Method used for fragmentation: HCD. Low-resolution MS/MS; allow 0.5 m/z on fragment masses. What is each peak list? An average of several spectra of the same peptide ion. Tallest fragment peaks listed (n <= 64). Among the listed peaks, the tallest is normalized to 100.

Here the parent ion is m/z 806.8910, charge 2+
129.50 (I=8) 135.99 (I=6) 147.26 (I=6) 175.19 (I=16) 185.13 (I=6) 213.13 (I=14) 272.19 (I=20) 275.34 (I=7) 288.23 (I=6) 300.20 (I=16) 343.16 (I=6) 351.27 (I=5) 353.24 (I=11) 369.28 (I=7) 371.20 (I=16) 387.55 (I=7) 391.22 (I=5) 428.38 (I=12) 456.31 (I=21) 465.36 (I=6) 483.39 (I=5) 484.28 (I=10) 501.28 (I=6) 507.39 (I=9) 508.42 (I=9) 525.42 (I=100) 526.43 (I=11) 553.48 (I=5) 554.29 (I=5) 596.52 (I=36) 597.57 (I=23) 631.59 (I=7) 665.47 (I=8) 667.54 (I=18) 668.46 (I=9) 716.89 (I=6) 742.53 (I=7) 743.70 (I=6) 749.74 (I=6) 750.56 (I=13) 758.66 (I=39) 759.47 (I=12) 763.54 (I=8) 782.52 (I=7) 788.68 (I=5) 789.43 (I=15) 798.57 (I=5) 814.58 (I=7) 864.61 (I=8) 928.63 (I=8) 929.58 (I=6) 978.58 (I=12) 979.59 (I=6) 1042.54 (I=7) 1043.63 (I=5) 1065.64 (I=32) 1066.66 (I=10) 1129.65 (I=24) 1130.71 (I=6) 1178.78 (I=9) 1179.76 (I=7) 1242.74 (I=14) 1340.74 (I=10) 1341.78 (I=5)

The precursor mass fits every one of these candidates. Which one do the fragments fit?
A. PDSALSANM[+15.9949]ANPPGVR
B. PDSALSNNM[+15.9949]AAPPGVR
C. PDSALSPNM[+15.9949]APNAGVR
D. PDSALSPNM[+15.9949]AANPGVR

B - PDSALSNNM[+15.9949]AAPPGVR. Match counts for b and y ions: 11 for A, 15 for B, 12 for C and 13 for D.

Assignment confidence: 0.99
Fragment annotation:
  175.19 y1+
  428.38 y4+
  525.42 y5+
  596.52 y6+
  667.54 y7+
  814.58 y8+
  1042.54 y10+
  1129.65 y11+
  1242.74 y12+
  758.66 y15++
  213.13 b2+
  300.20 b3+
  371.20 b4+
  484.28 b5+
  507.39 y5-H2O+
  508.42 y5-NH3+
  353.24 b4-H2O+
  553.48 b6-H2O+
  782.52 b8-NH3+
  185.13 a2+
  272.19 a3+
  343.16 a4+
  456.31 a5+
  526.43 y5+ 13C
  1043.63 y10+ 13C
  1130.71 y11+ 13C